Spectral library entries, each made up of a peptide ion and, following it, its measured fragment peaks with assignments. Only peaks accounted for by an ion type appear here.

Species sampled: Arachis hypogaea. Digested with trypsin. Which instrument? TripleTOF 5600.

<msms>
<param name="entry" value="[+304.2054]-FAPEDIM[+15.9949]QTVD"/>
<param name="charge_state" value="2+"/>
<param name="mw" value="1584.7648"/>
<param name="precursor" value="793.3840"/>
<mzs>342.1293 452.2869 462.2175 495.3173 523.3161 749.4149 864.4429 977.5212 1124.5654 1252.6293 1335.6461 1353.6409</mzs>
<intensities>15 15 6 6 100 18 55 45 20 7 9 20</intensities>
<assignment>"int(PED)" "b1" "y4" "a2" "b2" "b4" "b5" "b6" "b7" "b8" "b9-18" "b9"</assignment>
</msms>
Confidence: secure, 99%

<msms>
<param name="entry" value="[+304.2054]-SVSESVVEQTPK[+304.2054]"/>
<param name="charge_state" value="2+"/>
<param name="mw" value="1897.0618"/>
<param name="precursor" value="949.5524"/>
<mzs>392.2396 451.3123 473.3026 491.3082 548.3781 578.3422 707.3857 760.4447 776.4247 777.4819 794.4156 875.4900 893.4795 906.5127 940.5433 941.0268 992.5422 1005.5708 1121.6187 1191.7111 1231.6552 1249.6492 1332.6804 1333.6622 1350.7301 1407.7444</mzs>
<intensities>56 28 19 46 100 23 56 25 35 31 34 48 35 39 18 37 91 18 38 28 14 28 31 21 49 17</intensities>
<assignment>"b1" "y1" "b2-18" "b2" "y2" "b3" "b4" "y4-17" "b5-18" "y4" "b5" "b6-18" "b6" "y5" "precursor-18^2" "precursor-17^2" "b7" "y6" "b8" "y8" "b9-18" "b9" "b10-18" "b10-17" "b10" "y10"</assignment>
</msms>
Confidence: secure, 99%

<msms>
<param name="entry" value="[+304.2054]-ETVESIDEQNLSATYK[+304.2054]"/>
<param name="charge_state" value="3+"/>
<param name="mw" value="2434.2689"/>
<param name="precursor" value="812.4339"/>
<mzs>136.0750 173.1286 201.1241 229.1201 245.0764 305.2122 434.2549 445.1929 451.3178 517.2891 535.3013 606.3754 614.3863 616.3699 634.3688 715.4354 763.4056 786.4760 832.4299 850.4607 855.4860 873.4991 945.5049 963.5311 1078.5439 1207.6215 1335.6515 1562.7731</mzs>
<intensities>16 24 18 16 36 25 96 14 100 41 63 14 67 17 91 53 85 30 80 79 12 81 34 38 65 39 12 18</intensities>
<assignment>"imm Y" "int(TV-28)" "int(TV)" "int(VE)" "int(DE)" "intact tag" "b1" "int(ESID)" "y1" "b2-18" "b2" "a3" "y2" "b3-18" "b3" "y3" "b4" "y4" "b5-18" "b5" "y5-18" "y5" "b6-18" "b6" "b7" "b8" "b9" "b11"</assignment>
</msms>
Confidence: secure, 99%

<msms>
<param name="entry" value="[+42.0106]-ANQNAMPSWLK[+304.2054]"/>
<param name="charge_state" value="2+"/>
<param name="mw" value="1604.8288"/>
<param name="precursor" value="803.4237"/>
<mzs>228.0974 356.1631 428.1887 451.3128 453.1732 470.1910 524.2169 541.2404 564.3990 934.5542 1065.6245 1136.6576 1250.6962</mzs>
<intensities>8 15 10 35 13 16 23 100 19 55 14 8 6</intensities>
<assignment>"b2" "b3" "int(NQNA)" "y1" "b4-17" "b4" "b5-17" "b5" "y2" "y5" "y6" "y7" "y8"</assignment>
</msms>
Confidence: secure, 99%

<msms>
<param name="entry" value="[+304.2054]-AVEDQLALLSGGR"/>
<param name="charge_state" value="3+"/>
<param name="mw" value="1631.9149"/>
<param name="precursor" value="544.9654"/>
<mzs>175.1191 289.1639 376.1953 376.2436 447.3216 475.3136 489.2820 604.3521 673.3943 719.3969 786.4705 847.4470 960.5166 1031.5662</mzs>
<intensities>15 24 86 84 15 56 58 49 100 40 23 81 24 25</intensities>
<assignment>"y1" "y3" "y4" "b1" "a2" "b2" "y5" "b3" "y7" "b4" "y8" "b5" "b6" "b7"</assignment>
</msms>
Confidence: secure, 99%